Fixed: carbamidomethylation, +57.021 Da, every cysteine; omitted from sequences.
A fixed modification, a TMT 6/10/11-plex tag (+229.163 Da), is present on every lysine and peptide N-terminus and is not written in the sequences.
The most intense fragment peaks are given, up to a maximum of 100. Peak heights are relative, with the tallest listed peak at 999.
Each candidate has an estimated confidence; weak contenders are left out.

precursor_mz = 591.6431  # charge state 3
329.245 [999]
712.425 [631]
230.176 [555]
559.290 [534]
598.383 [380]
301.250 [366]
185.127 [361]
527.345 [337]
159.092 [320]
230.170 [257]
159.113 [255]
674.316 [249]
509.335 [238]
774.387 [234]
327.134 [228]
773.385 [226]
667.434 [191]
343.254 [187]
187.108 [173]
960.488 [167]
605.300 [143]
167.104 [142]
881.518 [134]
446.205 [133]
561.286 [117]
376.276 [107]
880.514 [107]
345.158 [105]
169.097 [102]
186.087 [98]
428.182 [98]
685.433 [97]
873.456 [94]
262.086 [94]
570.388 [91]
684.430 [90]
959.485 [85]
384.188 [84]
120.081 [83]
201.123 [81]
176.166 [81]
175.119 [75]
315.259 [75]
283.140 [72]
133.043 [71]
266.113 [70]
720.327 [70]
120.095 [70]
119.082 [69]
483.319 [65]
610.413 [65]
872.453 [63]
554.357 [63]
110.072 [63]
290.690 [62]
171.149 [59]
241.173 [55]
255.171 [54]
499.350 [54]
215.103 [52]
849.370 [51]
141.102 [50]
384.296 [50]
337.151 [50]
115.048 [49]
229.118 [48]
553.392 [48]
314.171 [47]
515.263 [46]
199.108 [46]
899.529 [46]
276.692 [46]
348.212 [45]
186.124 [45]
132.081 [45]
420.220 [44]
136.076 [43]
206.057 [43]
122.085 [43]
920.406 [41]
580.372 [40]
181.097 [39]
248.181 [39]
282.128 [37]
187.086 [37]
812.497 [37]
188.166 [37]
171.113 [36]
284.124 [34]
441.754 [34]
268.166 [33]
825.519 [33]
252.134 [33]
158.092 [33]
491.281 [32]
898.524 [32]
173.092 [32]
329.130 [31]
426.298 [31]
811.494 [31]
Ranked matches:
#1 LPLGGWAEDGQSASR, 90%
PTMs: only the fixed ones; Formula: C74[13C]4H122N21[15N]O25; Calculated monoisotopic mass: 1771.9056 Da; Mass error: +1.1 ppm; Explained intensity: 13%; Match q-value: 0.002; Protein match: Autophagy-related protein 9A (ATG9A, Q7Z3C6); Protein positions: 804-818; Precursor neutral mass: 1771.907 Da
Identified fragments: y1-NH3+ = 158.092, imm(W) = 159.092, y1+ = 175.119, intact tag = 230.170, a1+ = 315.259, b1+ = 343.254, y4+ = 420.220, b3+ = 553.392, y6+ = 605.300, b4+ = 610.413, b5+ = 667.434, y7+ = 720.327, y8+ = 849.370, y9+ = 920.406

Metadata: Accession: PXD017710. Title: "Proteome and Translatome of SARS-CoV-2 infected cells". Biological source: Homo sapiens. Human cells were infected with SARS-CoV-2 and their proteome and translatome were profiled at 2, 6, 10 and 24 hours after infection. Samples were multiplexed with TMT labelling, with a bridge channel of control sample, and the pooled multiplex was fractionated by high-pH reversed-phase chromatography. Recorded for this sample: run type: fraction series; material: cells; fraction: 5. Protein cleavage by trypsin. Instrument = Q Exactive HF; fragmentation = HCD.